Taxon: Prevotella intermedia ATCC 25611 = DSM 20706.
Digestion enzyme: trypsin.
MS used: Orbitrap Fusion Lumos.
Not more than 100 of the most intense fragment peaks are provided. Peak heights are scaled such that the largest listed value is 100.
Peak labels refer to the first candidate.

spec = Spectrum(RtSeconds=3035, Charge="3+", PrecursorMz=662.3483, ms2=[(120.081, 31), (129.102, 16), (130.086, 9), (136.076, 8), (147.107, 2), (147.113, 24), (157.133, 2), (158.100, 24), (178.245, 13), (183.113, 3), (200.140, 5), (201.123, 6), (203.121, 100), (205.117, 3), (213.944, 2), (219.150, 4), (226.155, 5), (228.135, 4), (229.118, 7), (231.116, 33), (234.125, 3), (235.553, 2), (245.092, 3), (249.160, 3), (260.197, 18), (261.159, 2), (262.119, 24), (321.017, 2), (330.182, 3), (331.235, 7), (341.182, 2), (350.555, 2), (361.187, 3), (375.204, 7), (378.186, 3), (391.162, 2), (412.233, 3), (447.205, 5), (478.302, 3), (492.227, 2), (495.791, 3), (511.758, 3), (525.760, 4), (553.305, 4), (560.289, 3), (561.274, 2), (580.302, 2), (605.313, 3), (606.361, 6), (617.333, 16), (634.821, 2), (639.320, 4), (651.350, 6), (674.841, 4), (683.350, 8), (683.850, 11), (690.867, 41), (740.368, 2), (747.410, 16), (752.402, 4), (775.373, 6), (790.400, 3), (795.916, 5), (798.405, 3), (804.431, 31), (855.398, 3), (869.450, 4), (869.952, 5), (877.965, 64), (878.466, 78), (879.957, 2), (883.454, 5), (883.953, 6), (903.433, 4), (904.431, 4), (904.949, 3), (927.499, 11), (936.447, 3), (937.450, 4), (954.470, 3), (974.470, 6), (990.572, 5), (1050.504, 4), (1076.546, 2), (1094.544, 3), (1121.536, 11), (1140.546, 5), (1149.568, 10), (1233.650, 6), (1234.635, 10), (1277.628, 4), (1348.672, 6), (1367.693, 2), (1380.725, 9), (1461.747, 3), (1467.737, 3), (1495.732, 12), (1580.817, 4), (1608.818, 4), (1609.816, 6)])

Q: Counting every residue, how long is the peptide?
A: A total of 17 residues.

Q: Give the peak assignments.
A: y(1) 147.113 | y(2) 260.197 | y(3) 331.235 | y(4) 478.302 | y(5) 606.361 | y(8) 990.572 | y(8)++ 495.791 | y(9)++ 553.305 | y(11) 1233.650 | y(11)++ 617.333 | y(12) 1380.725 | y(12)++ 690.867 | y(13)++ 747.410 | y(14)++ 804.431 | y(15)++ 877.965 | y(16)++ 927.499 | b(2) 231.116 | b(3) 378.186 | b(4) 492.227 | b(5) 605.313 | y(1)-H2O 129.102 | y(1)-NH3 130.086 | y(14)-NH3++ 795.916 | y(15)-NH3++ 869.450 | a(2) 203.121 | internal NI-CO 200.140 | internal ID-CO 201.123 | internal NI 228.135 | internal ID 229.118 | internal FN-CO 234.125 | internal IF 261.159 | internal FN 262.119 | internal VFN 361.187 | internal FNI 375.204 | internal DQF 391.162 | Imm-F 120.081 | y(15)-NH3++ isotope 869.952 | y(15)++ isotope 878.466

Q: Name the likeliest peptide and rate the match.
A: MVFNIFGADRIDQFAIK 0.99

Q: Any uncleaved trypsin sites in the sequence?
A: The enzyme failed to cut after R10, giving a count of 1.

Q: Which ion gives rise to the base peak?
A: What appears at m/z 203.121 is a(2), namely the first 2 residues (MV), charge 1+, minus CO.

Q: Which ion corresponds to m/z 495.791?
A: Assignment for m/z 495.791: y(8)++, i.e. the last 8 residues (RIDQFAIK), charge 2+.